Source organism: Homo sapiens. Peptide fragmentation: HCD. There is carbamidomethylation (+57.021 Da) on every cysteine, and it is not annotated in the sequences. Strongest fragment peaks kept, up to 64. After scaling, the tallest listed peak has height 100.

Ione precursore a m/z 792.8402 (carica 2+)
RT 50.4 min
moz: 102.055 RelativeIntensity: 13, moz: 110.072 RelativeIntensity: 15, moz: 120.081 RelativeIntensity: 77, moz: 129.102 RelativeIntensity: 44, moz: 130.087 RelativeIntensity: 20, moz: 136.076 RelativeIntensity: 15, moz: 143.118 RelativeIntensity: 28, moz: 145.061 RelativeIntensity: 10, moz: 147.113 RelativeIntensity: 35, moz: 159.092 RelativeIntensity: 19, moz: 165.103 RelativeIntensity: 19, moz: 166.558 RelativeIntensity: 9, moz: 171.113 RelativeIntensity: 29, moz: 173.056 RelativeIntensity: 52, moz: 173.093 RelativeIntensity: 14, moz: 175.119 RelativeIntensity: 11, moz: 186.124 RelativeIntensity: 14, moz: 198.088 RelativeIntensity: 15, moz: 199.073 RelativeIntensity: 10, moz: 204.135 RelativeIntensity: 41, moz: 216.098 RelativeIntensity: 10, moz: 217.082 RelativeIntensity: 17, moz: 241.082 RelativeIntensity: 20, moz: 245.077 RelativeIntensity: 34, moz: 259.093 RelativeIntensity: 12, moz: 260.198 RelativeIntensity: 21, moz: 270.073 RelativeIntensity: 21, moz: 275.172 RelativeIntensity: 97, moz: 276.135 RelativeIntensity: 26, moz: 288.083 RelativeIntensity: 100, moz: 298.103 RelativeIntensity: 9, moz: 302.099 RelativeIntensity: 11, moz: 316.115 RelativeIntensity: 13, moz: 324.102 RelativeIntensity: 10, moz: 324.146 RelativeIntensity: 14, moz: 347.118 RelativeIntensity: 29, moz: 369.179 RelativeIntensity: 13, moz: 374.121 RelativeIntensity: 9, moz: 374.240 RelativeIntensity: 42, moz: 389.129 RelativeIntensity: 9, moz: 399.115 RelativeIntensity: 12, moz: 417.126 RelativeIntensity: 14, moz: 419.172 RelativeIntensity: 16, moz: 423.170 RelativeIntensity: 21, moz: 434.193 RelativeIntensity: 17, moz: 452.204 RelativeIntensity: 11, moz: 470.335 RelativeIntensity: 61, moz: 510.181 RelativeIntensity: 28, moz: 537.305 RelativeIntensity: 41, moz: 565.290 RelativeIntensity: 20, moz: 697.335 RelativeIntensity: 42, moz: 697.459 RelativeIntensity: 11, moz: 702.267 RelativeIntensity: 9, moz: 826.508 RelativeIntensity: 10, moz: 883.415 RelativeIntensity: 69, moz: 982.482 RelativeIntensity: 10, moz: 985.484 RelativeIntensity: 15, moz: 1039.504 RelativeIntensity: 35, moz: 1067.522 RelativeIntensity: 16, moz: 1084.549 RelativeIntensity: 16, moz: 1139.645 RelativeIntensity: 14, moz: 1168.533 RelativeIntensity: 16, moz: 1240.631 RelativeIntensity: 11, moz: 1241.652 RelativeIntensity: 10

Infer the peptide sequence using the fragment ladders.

Precursor (2+) at m/z 792.8402: neutral mass 1583.666 Da.

The y ions, taken from the C-terminus, build up from water plus a proton (19.018):
y1 147.113: +128.095 = K
y2 204.135: +57.022 = G
y3 275.172: +71.037 = A
y4 374.240: +99.068 = V
y5 537.305: +163.065 = Y
y6 697.335: +160.030 = C(+57.02)
y7 883.415: +186.080 = W
y8 982.482: +99.067 = V
y9 1039.504: +57.022 = G
Delta (MH+ - last y): 545.17 = residues not identified by this step

The b series is read from the N-terminus and starts from a proton (1.007):
b2 173.056: +172.049 = possibly D + G
b3 288.083: +115.027 = D
b4 417.126: +129.043 = E

Given the precursor mass, the b ion at 417.126 and the y ion at 1039.504 break bonds that are 129.05 apart: E

Combined: (172.049 Da)DEEGVWCYVAGK. These steps give only the mass of each gap.

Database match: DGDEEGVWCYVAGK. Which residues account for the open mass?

172.049: DG, 172.048 by calculation
Whole peptide: calculated 1583.656 Da, measured 1583.666.

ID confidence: 99%
Peak assignments:
mz,ion
102.06,imm E
129.10,y1-H2O
130.09,y1-NH3
136.08,imm Y
143.12,int. VA-CO
145.06,a2
147.11,y1
159.09,imm W
171.11,int. VA
173.06,b2
186.12,y2-H2O
204.14,y2
217.08,int. DE-CO
241.08,int. EE-H2O
245.08,int. DE
259.09,int. EE
270.07,b3-H2O
275.17,y3
288.08,b3
298.10,int. EEG-H2O
302.10,int. GDE
316.12,int. EEG
324.10,int. CY
347.12,int. WC
374.12,int. DEE
374.24,y4
389.13,a4
399.12,b4-H2O
417.13,b4
423.17,int. CYV
510.18,int. WCY
537.31,y5
697.34,y6
883.42,y7
982.48,y8
1039.50,y9